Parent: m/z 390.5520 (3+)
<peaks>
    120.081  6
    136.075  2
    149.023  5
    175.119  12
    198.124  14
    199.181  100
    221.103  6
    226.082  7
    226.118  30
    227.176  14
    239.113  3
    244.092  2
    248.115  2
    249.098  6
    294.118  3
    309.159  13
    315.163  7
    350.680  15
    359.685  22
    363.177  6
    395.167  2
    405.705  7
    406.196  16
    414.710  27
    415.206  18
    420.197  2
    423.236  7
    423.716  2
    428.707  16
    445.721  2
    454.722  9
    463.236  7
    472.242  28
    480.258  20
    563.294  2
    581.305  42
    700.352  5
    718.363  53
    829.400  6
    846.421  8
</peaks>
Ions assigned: 175.119: y1, 423.236: y3, 480.258: y4, 581.305: y5, 718.363: y6, 359.685: y6++, 846.421: y7, 423.716: y7++, 472.242: y8++, 315.163: y8+++, 227.176: b2, 463.236: y4-NH3, 563.294: y5-H2O, 700.352: y6-H2O, 350.680: y6-H2O++, 829.400: y7-NH3, 414.710: y7-H2O++, 415.206: y7-NH3++, 199.181: a2, 198.124: internal PQ-CO, 221.103: internal HT-H2O, 226.118: internal PQ, 239.113: internal HT, 363.177: internal PQH, 120.081: immonium F
Top candidate: LIPQHTGTFR
Probability correct: 0.99
Close rivals: -
PTMs: none
Formula: C53H84N16O14
Calculated mass: 1168.6353 Da
Cleavages seen: 7 of 9
Observed mass: 1168.634 Da
Residues the ladder does not order: T8-F9

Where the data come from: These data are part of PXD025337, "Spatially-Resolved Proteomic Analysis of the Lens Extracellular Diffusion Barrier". The sample comes from Bos taurus. Recorded for this sample: material: lens cortex (laser capture microdissected). The protease here was trypsin. Recorded with HCD fragmentation (instrument: Q Exactive Plus).